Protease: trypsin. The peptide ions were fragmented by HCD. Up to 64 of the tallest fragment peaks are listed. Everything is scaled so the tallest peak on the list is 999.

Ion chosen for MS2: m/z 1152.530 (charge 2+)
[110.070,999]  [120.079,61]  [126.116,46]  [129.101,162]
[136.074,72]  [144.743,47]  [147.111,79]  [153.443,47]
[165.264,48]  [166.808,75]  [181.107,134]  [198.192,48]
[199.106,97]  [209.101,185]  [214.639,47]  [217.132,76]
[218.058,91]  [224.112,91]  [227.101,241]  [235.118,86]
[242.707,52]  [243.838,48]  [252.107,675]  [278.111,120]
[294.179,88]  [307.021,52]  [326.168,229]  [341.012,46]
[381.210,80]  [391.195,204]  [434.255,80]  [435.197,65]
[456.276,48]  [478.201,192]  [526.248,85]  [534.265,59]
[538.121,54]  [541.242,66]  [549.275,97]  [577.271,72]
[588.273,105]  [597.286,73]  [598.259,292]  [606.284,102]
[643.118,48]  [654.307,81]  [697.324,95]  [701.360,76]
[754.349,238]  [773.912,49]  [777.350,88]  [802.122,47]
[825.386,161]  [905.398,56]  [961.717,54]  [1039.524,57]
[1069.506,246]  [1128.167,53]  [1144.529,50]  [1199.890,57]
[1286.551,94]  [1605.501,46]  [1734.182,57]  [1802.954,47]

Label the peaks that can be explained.
147.111 = y1, 294.179 = y2, 381.210 = y3, 541.242 = y4, 598.259 = y5, 697.324 = y6, 754.349 = y7, 825.386 = y8, 1069.506 = y10, 1286.551 = y12, 252.107 = b2, 478.201 = b4, 577.271 = b5, 777.350 = b7, 905.398 = b9, 129.101 = y1-H2O, 224.112 = a2, 549.275 = a5, 199.106 = PE-CO internal, 218.058 = GC[Carbamidomethyl] internal, 227.101 = PE internal, 235.118 = HP internal, 326.168 = PEV internal, 526.248 = PEVAE internal, 597.286 = PEVAEA internal, 110.070 = immonium H, 120.079 = immonium F

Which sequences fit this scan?
[Carbamyl]-AHPEVAEAGIGC[Carbamidomethyl]PFAGVGC[Carbamidomethyl]SFK (prob. 99%)

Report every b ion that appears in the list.
b2, b4, b5, b7 and b9.

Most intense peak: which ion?
Peak m/z 110.070 -> immonium H: the immonium ion of histidine.

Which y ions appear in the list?
y1, y2, y3, y4, y5, y6, y7, y8, y10 and y12.